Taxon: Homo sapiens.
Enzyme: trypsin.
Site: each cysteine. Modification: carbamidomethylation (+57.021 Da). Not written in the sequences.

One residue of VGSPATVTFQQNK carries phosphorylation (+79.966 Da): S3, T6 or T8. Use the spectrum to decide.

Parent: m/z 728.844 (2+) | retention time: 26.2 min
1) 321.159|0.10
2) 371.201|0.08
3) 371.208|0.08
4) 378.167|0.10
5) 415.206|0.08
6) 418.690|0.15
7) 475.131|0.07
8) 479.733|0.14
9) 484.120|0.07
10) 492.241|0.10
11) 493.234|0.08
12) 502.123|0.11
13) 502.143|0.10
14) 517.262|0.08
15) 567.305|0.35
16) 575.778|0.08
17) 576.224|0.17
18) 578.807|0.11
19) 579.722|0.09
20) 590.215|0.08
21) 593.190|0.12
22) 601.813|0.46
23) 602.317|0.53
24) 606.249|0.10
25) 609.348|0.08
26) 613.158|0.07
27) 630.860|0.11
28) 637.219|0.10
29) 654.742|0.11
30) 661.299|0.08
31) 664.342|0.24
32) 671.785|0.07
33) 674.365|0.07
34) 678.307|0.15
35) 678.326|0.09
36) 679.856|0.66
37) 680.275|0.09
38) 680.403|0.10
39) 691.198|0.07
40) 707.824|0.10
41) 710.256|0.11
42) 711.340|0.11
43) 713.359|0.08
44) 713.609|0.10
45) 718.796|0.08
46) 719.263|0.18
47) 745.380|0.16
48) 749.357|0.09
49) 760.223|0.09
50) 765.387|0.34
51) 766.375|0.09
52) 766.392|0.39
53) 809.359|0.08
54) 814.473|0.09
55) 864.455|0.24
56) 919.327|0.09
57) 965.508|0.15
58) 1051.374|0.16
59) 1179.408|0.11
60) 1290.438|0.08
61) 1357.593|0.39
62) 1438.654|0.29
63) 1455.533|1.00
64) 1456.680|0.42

The modification is assigned to S3: VGS[Phospho]PATVTFQQNK. A modification at S3 accounts for y10^2 at 567.305 and y8 at 965.508, whereas one at T6 does not. With the modification on S3 there is a fit to y10^2 at 567.305, y6 at 765.387 and y7 at 864.455; with it on T8 there is not.

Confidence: 99%
Assignments:
y3-18 371.201
y10^2 567.305
y11-98^2 601.813
y11-98^2 isotope 602.317
y5 664.342
prec-98^2 679.856
y6 765.387
y7 864.455
y8 965.508
y12 1357.593
prec 1456.680